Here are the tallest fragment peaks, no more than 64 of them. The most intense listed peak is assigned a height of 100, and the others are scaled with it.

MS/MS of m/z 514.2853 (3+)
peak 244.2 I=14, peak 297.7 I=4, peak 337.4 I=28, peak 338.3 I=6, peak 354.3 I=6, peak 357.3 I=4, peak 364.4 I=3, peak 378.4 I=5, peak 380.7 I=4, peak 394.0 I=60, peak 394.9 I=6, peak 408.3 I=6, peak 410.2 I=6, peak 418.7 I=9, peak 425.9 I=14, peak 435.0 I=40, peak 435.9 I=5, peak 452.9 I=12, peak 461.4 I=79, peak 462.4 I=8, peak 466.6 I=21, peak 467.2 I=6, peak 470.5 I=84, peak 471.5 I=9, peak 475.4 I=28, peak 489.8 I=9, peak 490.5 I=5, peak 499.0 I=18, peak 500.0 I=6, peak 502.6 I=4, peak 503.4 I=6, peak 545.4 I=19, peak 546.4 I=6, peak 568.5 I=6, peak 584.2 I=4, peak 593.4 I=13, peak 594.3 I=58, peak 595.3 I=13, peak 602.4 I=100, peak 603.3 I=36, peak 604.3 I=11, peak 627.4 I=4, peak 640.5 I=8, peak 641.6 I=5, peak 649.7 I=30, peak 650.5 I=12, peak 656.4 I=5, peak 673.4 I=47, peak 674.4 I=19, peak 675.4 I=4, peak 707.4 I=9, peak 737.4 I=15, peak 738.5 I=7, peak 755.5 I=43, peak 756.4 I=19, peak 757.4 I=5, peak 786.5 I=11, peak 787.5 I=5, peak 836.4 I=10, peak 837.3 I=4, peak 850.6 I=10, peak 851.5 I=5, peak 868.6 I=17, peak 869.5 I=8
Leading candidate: ELIQDGVIAGGMIPK
Confidence: confident, 99%
Next best: none
Monoisotopic mass: 1539.8331 Da
Share of listed intensity explained: 69%
Bonds covered: 7 of 14
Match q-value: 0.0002
Protein's organism: Chlamydomonas reinhardtii
Labelled peaks:
peak 244.2 I=14 = y2, peak 297.7 I=4 = none, peak 337.4 I=28 = y7^2, peak 338.3 I=6 = none, peak 354.3 I=6 = none, peak 357.3 I=4 = y3, peak 364.4 I=3 = none, peak 378.4 I=5 = b7^2, peak 380.7 I=4 = none, peak 394.0 I=60 = y8^2, peak 394.9 I=6 = none, peak 408.3 I=6 = none, peak 410.2 I=6 = none, peak 418.7 I=9 = none, peak 425.9 I=14 = b8-H2O^2, peak 435.0 I=40 = b8^2, peak 435.9 I=5 = none, peak 452.9 I=12 = none, peak 461.4 I=79 = b9-H2O^2, peak 462.4 I=8 = none, peak 466.6 I=21 = none, peak 467.2 I=6 = none, peak 470.5 I=84 = b9^2, peak 471.5 I=9 = none, peak 475.4 I=28 = none, peak 489.8 I=9 = none, peak 490.5 I=5 = none, peak 499.0 I=18 = b10^2, peak 500.0 I=6 = none, peak 502.6 I=4 = none, peak 503.4 I=6 = none, peak 545.4 I=19 = y5, peak 546.4 I=6 = y5 isotope, peak 568.5 I=6 = none, peak 584.2 I=4 = none, peak 593.4 I=13 = none, peak 594.3 I=58 = none, peak 595.3 I=13 = none, peak 602.4 I=100 = y6, peak 603.3 I=36 = y6 isotope, peak 604.3 I=11 = none, peak 627.4 I=4 = none, peak 640.5 I=8 = b13-H2O^2, peak 641.6 I=5 = none, peak 649.7 I=30 = b13^2, peak 650.5 I=12 = none, peak 656.4 I=5 = b6, peak 673.4 I=47 = y7, peak 674.4 I=19 = y7 isotope, peak 675.4 I=4 = none, peak 707.4 I=9 = none, peak 737.4 I=15 = b7-H2O, peak 738.5 I=7 = none, peak 755.5 I=43 = b7, peak 756.4 I=19 = b7 isotope, peak 757.4 I=5 = none, peak 786.5 I=11 = y8, peak 787.5 I=5 = y8 isotope, peak 836.4 I=10 = none, peak 837.3 I=4 = none, peak 850.6 I=10 = b8-H2O, peak 851.5 I=5 = none, peak 868.6 I=17 = b8, peak 869.5 I=8 = b8 isotope

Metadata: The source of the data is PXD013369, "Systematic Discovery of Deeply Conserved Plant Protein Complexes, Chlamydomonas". organism=Chlamydomonas reinhardtii. Experimental condition: run type: fraction series; strain: UTEX 2337 (cell wall-less); material: whole cells; extract: nuclear extract (CelLytic PN kit); method: size exclusion fractionation (BioSep-SEC-s4000), Orbitrap Fusion; fraction: 27. The protease used was trypsin. MS2 resolution: low (0.5 m/z tolerance).